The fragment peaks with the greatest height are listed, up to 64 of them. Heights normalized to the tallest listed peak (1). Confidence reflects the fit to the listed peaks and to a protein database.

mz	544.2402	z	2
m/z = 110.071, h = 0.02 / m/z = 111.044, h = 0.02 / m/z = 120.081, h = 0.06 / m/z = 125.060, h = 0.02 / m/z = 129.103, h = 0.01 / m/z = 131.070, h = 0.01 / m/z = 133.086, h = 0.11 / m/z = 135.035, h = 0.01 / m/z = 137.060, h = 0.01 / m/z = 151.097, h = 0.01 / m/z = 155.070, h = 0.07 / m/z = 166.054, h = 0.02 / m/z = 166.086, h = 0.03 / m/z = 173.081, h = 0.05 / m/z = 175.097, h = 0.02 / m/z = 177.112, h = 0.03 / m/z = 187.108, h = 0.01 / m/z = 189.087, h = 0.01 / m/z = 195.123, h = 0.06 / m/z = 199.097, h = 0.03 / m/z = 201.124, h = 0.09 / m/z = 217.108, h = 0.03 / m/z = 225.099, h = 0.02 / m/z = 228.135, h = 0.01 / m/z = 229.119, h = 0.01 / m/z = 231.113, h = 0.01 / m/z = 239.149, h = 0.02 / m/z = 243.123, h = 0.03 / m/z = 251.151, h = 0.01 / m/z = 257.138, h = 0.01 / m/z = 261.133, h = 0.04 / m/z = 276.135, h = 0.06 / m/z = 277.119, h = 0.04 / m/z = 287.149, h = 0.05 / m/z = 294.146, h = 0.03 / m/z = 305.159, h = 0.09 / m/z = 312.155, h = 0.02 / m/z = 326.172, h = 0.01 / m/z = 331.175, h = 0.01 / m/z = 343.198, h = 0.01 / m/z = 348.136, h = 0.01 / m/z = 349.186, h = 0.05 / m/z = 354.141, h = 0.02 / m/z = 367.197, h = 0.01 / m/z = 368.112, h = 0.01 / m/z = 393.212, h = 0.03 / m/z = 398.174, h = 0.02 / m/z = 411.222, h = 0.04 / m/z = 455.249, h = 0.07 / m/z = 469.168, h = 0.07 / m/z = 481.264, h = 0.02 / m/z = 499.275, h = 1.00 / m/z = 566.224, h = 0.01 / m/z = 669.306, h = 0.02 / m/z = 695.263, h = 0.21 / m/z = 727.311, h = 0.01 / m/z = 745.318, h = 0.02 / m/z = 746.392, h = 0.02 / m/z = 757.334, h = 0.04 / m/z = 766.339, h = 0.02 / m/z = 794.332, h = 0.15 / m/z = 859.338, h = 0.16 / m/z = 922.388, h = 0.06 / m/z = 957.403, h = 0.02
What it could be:
* SHEDPEVQF	0.99
Modified residues: none
Molecular formula: C47H66N12O18
Intensity explained: 25%
Ions assigned: 166.086 = y_1; 294.146 = y_2; 393.212 = y_3; 225.099 = b_2; 354.141 = b_3; 469.168 = b_4; 566.224 = b_5; 695.263 = b_6; 348.136 = b_6 2+; 794.332 = b_7; 922.388 = b_8; 276.135 = y_2-H2O; 277.119 = y_2-NH3; 766.339 = a_7; 326.172 = int. PEV; 110.071 = imm H; 120.081 = imm F

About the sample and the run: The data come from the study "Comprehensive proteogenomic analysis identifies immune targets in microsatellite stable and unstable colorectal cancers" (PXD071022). Material from Homo sapiens was analysed. Conditions of this sample: material: primary tumor tissue (colon); clinical group: colorectal adenocarcinoma; extract: HLA class I peptides (W6/32 immunoprecipitation). No protease was used to prepare these peptides. MS/MS acquired on Orbitrap Ascend.